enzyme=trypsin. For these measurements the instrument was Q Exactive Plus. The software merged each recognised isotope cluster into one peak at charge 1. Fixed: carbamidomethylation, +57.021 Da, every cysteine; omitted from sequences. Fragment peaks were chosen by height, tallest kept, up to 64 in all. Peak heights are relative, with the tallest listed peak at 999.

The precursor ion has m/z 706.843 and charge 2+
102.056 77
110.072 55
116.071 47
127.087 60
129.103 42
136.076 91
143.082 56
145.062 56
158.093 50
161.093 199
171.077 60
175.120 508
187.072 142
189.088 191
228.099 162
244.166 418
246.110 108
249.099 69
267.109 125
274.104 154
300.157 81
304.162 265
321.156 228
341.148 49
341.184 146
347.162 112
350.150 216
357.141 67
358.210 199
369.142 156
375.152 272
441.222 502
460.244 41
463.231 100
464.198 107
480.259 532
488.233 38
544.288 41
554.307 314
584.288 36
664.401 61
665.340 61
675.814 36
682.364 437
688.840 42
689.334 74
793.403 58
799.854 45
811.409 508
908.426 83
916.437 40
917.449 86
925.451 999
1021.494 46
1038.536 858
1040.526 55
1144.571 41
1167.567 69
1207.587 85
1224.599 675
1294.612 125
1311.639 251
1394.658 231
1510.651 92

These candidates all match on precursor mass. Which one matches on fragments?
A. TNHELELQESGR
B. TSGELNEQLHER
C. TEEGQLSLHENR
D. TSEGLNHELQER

Option B.

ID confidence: confident, 99%
Labelled peaks:
immonium E	102.056
immonium H	110.072
int(SG)	145.062
y1-NH3	158.093
a2	161.093
b2-H2O	171.077
y1	175.120
int(GE)	187.072
b2	189.088
b3-H2O	228.099
b3	246.110
int(HE-H2O)	249.099
int(HE)	267.109
int(SGE)	274.104
int(GEL)	300.157
y2	304.162
b4-H2O	357.141
b4	375.152
y3	441.222
a5	460.244
y7^2	463.231
b5	488.233
y4	554.307
y9^2	584.288
y5-NH3	665.340
y5	682.364
y6-H2O	793.403
y6	811.409
y7-NH3	908.426
y7	925.451
y8	1038.536
y10	1224.599
y11-NH3	1294.612
y11	1311.639